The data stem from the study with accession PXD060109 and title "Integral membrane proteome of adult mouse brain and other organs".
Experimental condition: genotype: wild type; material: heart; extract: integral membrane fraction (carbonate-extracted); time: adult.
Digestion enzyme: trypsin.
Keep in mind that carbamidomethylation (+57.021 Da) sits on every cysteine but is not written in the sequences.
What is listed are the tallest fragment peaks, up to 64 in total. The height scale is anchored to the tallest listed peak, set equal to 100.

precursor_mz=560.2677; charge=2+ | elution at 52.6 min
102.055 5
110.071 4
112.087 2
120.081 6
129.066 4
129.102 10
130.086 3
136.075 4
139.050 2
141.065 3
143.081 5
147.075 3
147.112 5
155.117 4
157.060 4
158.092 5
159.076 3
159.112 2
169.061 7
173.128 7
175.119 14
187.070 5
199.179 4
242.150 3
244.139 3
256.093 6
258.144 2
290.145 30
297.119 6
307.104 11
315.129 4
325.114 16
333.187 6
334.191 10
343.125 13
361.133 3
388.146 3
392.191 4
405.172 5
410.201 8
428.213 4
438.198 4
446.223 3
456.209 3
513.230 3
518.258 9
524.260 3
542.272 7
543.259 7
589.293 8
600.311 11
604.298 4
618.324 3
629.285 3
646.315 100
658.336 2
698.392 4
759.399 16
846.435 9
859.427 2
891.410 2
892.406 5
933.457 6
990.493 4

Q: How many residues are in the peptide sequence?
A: Length: 11 residues.

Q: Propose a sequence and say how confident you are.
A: EGSSIGAIDS[Formyl]R (prob. 90%)

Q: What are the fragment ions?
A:
102.06	a1
112.09	imm R-NH3
129.07	int(GA)
158.09	y1-NH3
159.08	a2
169.06	b2-H2O
175.12	y1
187.07	b2
242.15	int(IGA)
256.09	b3-H2O
258.14	int(SIG)
290.15	y2
343.13	b4-H2O
361.13	b4
388.15	y3-NH3
405.17	y3
456.21	b5-H2O
513.23	b6-H2O
518.26	y4
589.29	y5
629.29	y6-NH3
646.32	y6
759.40	y7
846.44	y8
933.46	y9
990.49	y10

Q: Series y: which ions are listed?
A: y1, y2, y3, y4, y5, y6, y7, y8, y9 and y10.

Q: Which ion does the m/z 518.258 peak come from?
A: The peak at m/z 518.258 belongs to y4, i.e. the last 4 residues (IDSR), charge 1+.